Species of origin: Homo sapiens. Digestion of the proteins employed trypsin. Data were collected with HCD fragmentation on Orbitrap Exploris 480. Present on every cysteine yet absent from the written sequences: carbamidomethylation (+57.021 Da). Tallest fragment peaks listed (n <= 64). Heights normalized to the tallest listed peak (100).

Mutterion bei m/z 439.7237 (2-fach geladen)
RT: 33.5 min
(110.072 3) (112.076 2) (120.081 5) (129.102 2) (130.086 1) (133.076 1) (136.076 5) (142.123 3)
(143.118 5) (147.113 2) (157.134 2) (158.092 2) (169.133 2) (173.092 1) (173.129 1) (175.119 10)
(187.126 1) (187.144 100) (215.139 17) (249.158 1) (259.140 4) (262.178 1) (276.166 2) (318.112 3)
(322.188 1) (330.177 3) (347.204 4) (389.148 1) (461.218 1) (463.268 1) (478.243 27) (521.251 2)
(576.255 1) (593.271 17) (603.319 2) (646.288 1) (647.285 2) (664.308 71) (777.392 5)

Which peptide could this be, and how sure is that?
TLADMATR
How sure: 99%

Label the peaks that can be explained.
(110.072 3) [unknown] (112.076 2) [unknown] (120.081 5) [unknown] (129.102 2) [unknown] (130.086 1) [unknown] (133.076 1) [unknown] (136.076 5) [unknown] (142.123 3) [unknown]
(143.118 5) [unknown] (147.113 2) [unknown] (157.134 2) [unknown] (158.092 2) [y(1)-NH3] (169.133 2) [unknown] (173.092 1) [int(AT)] (173.129 1) [unknown] (175.119 10) [y(1)]
(187.126 1) [unknown] (187.144 100) [a(2)] (215.139 17) [b(2)] (249.158 1) [unknown] (259.140 4) [y(2)-NH3] (262.178 1) [unknown] (276.166 2) [y(2)] (318.112 3) [int(ADM)]
(322.188 1) [unknown] (330.177 3) [y(3)-NH3] (347.204 4) [y(3)] (389.148 1) [int(ADMA)] (461.218 1) [y(4)-NH3] (463.268 1) [unknown] (478.243 27) [y(4)] (521.251 2) [unknown]
(576.255 1) [unknown] (593.271 17) [y(5)] (603.319 2) [unknown] (646.288 1) [unknown] (647.285 2) [y(6)-NH3] (664.308 71) [y(6)] (777.392 5) [y(7)]

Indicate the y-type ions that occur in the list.
y1, y2, y3, y4, y5, y6 and y7.

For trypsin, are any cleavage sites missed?
Missed sites: 0.

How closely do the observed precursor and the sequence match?
Against the calculated m/z of 439.7237, the error is +0.1 ppm.